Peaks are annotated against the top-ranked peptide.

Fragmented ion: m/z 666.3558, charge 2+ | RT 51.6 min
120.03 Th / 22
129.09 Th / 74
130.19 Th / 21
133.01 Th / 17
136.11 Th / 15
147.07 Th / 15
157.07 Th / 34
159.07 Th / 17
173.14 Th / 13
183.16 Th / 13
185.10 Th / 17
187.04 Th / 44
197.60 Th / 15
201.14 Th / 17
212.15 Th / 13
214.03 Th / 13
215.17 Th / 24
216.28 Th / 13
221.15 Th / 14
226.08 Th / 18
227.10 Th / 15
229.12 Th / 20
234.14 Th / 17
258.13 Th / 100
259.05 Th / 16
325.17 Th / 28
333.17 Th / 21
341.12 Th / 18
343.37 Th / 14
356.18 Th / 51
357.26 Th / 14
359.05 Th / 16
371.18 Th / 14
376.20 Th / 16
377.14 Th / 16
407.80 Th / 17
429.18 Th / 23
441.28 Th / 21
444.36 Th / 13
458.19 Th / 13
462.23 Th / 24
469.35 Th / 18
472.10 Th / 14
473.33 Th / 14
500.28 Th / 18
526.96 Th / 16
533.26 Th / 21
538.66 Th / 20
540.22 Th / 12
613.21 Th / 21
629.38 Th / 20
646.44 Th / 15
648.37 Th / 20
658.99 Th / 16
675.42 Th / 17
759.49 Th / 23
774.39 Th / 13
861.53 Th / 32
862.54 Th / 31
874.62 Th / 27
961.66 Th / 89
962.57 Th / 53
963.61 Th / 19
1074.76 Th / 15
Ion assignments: {"129.09": "y1-H2O", "147.07": "y1", "159.07": "a2", "187.04": "b2", "234.14": "y2", "258.13": "b3", "333.17": "y3", "371.18": "b4", "458.19": "b5", "462.23": "y4", "533.26": "y5", "629.38": "y6-NH3", "646.44": "y6", "759.49": "y7", "874.62": "y8", "961.66": "y9", "962.57": "y9 M+1"}
Candidates, best first:
- ADAISDLLAEVSK - 99%
PTMs: none; Formula: C57H98N14O22; Calculated mass: 1330.6980 Da; Precursor error: -0.7 ppm; Share of listed intensity explained: 40%; Backbone bonds with an ion: 11 of 12; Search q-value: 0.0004; From protein: HTH OST-type domain-containing protein (DVU_0091, Q72FX2); Neutral mass: 1330.697 Da

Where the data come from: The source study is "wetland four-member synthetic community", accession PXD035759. Conditions of this sample: organism: Ruminiclostridium cellulolyticum + Desulfovibrio vulgaris + Methanospirillum hungatei + Methanosaeta concilii; strain: H10 + Hildenborough + JF-1 + GP6; material: cells (quad-culture cell pellet); medium: modified VM medium with 10 g/L cellulose. Protein cleavage by trypsin. Setup: LTQ Orbitrap Elite, HCD. The fragment scans are low resolution (about ±0.5 m/z).